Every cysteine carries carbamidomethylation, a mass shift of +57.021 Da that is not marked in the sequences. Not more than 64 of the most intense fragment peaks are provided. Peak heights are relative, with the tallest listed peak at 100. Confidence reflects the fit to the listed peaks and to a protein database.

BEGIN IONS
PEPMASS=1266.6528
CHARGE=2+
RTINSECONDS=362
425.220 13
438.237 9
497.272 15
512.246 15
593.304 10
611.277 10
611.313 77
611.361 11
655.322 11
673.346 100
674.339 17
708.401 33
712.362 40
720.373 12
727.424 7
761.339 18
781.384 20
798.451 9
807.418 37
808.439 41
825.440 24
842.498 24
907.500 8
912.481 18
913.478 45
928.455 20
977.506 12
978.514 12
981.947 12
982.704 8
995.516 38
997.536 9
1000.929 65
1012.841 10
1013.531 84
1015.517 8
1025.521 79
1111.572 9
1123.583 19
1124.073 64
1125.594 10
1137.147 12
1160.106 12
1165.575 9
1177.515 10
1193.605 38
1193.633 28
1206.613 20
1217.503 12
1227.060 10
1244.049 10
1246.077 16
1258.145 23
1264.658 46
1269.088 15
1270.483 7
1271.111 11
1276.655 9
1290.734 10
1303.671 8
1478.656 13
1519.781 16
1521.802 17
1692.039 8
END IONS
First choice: GASAPQVTLSTPSAAPAPSPAPAQETK
Assignment confidence: 90%
Modifications: none
Calculated mass: 2531.2867 Da
Mass error: +1.7 ppm
Explained intensity: 45%
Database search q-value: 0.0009
Protein match: Biotin/lipoyl attachment domain-containing protein (Cthe_0700, A3DDA6)
Taxon: Acetivibrio thermocellus
Precursor neutral mass: 2531.291 Da
Cleavage: one end was not made by the enzyme
Residues whose order the peaks leave open: G1-A4, P5-Q6, P12-A14, P16-A17, S19-A21, P22-K27
Matched peaks:
673.346 → y6
1013.531 → b11
1025.521 → y10
611.313 → b7
1264.658 → y13
712.362 → b8
995.516 → b11-H2O
1193.605 → y12
825.440 → b9
1258.145 → precursor-NH3(2+)
928.455 → y9
1123.583 → y23(2+)
912.481 → b10
1519.781 → y16
512.246 → b6
593.304 → b7-H2O

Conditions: Source organism: Acetivibrio thermocellus DSM 2360. Experimental condition: strain: DSM 2360; material: secretome; medium: MTC medium with cellobiose. The sample was digested using trypsin. Instrument = timsTOF HT.